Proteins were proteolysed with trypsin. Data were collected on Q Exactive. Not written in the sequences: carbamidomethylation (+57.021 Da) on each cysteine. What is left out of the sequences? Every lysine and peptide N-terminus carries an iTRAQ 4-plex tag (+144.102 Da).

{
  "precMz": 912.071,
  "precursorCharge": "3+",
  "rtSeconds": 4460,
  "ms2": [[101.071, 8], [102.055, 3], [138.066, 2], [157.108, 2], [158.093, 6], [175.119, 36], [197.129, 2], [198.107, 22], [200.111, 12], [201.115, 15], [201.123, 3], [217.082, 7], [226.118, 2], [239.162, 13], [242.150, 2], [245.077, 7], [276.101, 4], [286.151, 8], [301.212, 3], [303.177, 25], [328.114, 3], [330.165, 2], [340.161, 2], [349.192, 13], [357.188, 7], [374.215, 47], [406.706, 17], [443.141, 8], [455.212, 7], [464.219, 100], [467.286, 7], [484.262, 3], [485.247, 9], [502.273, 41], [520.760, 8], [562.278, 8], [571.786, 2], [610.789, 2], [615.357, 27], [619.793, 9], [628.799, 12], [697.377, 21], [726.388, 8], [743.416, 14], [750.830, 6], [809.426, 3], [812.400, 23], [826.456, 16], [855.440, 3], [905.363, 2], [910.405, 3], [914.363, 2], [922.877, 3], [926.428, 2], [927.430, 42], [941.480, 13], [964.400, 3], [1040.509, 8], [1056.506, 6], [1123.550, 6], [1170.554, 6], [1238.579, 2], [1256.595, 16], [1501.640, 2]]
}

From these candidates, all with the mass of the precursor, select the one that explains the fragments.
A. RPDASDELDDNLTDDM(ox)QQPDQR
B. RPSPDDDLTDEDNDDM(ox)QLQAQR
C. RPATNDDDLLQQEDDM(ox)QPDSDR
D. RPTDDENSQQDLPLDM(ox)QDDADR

B, sequence RPSPDDDLTDEDNDDM(ox)QLQAQR. Per candidate, the matched b and y ions number 4 for A, 19 for B, 3 for C and 2 for D.

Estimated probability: 0.99
Peaks accounted for: 464.219: b7^2+ | 374.215: y3 | 927.430: b7 | 502.273: y4 | 175.119: y1 | 615.357: y5 | 303.177: y2 | 812.400: b6 | 697.377: b5 | 406.706: b6^2+ | 826.456: y7-CH4SO | 1256.595: b10 | 743.416: y6 | 941.480: y8-CH4SO | 349.192: b5^2+ | 628.799: b10^2+ | 619.793: b10-H2O^2+ | 485.247: y4-NH3 | 562.278: b9-H2O^2+ | 520.760: b8^2+ | 443.141: internal PDDD | 101.071: imm Q | 286.151: y2-NH3 | 726.388: y6-NH3 | 1040.509: b8 | 455.212: b7-H2O^2+ | 217.082: internal TD | 245.077: internal DE | 357.188: y3-NH3 | 467.286: b3-H2O | 1056.506: y9-CH4SO | 750.830: b12^2+ | 1123.550: b9-H2O | 158.093: y1-NH3 | 1170.554: y10-CH4SO | 276.101: internal M(ox)Q | 922.877: b15^2+ | 484.262: y4-H2O | 910.405: b7-NH3 | 328.114: internal PDD | 102.055: imm E | 301.212: b1 | 330.165: internal DLT | 914.363: b15-NH3^2+ | 157.108: y1-H2O | 1238.579: b10-H2O | 242.150: internal QL